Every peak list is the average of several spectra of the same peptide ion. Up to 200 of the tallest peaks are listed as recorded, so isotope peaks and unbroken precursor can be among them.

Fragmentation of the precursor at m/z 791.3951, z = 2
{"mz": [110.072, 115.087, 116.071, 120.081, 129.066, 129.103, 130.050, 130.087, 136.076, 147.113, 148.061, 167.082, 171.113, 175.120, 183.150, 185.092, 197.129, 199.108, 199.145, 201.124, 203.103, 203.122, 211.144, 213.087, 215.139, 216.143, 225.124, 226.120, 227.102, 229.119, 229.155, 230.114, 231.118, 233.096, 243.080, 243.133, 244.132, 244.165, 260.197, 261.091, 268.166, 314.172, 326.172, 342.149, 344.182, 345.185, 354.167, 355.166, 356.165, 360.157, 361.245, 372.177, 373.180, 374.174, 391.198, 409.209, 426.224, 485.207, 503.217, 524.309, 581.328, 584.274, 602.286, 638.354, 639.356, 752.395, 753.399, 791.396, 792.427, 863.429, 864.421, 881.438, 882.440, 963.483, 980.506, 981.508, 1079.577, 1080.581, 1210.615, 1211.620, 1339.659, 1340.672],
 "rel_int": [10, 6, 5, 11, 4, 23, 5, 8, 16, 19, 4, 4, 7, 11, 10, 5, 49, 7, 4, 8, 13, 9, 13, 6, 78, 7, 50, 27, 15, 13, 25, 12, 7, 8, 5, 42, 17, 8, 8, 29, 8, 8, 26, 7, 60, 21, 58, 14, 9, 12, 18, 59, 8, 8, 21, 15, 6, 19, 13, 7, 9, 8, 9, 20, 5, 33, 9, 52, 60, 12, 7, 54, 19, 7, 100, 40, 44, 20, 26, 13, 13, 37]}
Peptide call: ELEMVVENGGYTLK
Estimated probability: 99%
Modified residues: none
Formula: C69H112N16O24S
Monoisotopic mass: 1580.7756 Da
Matched intensity: 72%
Bonds covered: 12 of 13
Residues the ladder does not order: E1-L2
Peak annotations:
980.506	y9
215.139	a2
344.182	a3
372.177	b3
354.167	b3-H2O
881.438	y8
791.396	p(2+)
225.124	b2-H2O
1079.577	y10
243.133	b2
981.508	y9 13C
752.395	y7
261.091	EM internal
1210.615	y11
129.103	y1-H2O
345.185	a3 13C
1080.581	y10 13C
638.354	y6
485.207	b4-H2O
882.440	y8 13C
147.113	y1
361.245	y3
136.076	imm Y
355.166	b3-H2O 13C
229.119	VE internal
503.217	b4
1211.620	y11 13C
1339.659	y12
863.429	y8-H2O
360.157	EMV internal
753.399	y7 13C
356.165	LEM-H2O internal
602.286	b5
203.122	MV-CO internal
581.328	y5
130.087	y1-NH3
373.180	b3 13C
584.274	b5-H2O
233.096	EM-CO internal
374.174	LEM internal
260.197	y2
201.124	VE-CO internal
864.421	y8-H2O 13C
963.483	y9-NH3
231.118	MV internal
524.309	y4
216.143	a2 13C
342.149	EMV-H2O internal
243.080	EM-H2O internal
639.356	y6 13C
199.145	VV internal

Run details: Organism of origin: Escherichia coli. Fragmentation = HCD.